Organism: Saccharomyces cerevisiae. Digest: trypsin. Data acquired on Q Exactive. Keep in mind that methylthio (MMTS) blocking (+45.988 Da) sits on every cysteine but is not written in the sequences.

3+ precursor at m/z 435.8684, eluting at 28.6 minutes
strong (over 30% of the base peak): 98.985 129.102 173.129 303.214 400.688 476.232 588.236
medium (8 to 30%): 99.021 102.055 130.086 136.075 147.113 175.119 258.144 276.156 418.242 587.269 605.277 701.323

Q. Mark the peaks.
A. 147.113 -> y1 +K, 276.156 -> y2 +E, 476.232 -> y4 +AE, 605.277 -> y5 +E, 588.236 -> b5, 701.323 -> b6 +L, 129.102 -> y1-18, 130.086 -> y1-17, 258.144 -> y2-18, 587.269 -> y5-18, 102.055 -> imm(E)

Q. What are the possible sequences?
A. SNRDDLEAEEK
How sure: secure